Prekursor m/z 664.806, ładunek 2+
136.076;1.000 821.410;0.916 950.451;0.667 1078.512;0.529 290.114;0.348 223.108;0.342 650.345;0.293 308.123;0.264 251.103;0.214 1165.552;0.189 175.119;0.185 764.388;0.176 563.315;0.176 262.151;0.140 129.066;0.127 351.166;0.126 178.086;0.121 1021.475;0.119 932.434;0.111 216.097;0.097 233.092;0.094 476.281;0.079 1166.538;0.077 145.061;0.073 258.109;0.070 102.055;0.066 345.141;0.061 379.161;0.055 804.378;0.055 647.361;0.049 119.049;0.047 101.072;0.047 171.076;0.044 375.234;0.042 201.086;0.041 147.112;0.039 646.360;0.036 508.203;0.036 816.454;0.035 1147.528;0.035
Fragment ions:
101.072: int(GA-CO)
102.055: E immonium
129.066: int(GA)
136.076: Y immonium
145.061: int(SG)
175.119: y1+
201.086: int(AE)
216.097: int(SGA)
223.108: a2+
233.092: b2-H2O+
251.103: b2+
258.109: int(GAE)
262.151: y2+
290.114: b3-H2O+
308.123: b3+
345.141: int(SGAE)
351.166: a4+
375.234: y3+
379.161: b4+
476.281: y4+
508.203: b5+
563.315: y5+
650.345: y6+
764.388: y7+
804.378: y8-NH3+
821.410: y8+
932.434: y9-H2O+
950.451: y9+
1078.512: y11+
1147.528: y12-H2O+
1165.552: y12+
Likeliest peptide: YSGAEGNSSTLSR 99%
Modified residues: none
Elemental formula: C53H85N17O23
Monoisotopic mass: 1327.6004 Da
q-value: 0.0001
Source protein: Protein S100 (s100a10b, Q7ZVA4)
Organism: Danio rerio
Measured neutral mass: 1327.597 Da

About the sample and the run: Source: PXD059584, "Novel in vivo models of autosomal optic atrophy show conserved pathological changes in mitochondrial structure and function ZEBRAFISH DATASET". Sample organism: Danio rerio. Cleaved with trypsin. Spectra were acquired on Q Exactive. The software merged each recognised isotope cluster into one peak at charge 1.